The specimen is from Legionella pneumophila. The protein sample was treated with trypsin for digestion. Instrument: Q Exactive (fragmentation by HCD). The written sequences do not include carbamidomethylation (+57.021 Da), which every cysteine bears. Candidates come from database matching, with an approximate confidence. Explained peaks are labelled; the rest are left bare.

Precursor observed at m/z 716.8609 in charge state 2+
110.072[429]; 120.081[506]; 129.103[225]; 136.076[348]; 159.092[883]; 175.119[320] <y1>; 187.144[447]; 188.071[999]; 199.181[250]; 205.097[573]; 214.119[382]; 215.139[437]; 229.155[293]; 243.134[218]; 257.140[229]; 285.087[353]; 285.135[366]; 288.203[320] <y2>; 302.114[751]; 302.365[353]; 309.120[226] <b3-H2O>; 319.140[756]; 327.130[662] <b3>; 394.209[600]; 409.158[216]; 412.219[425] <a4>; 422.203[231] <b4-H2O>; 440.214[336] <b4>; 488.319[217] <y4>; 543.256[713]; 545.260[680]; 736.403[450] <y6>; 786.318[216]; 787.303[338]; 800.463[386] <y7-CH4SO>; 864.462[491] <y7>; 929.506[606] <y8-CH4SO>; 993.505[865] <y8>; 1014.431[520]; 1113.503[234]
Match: [-17.0265]-QNTIEQTM[+15.9949]SILR (99%)
Modified residues: cyclisation to pyroglutamate on the N-terminus and oxidation on M8 | Calculated mass: 1431.7028 Da | Protein's organism: Legionella pneumophila | Measured neutral mass: 1431.707 Da | Order not shown by the fragments: Q1-T3, T7-M8, S9-I10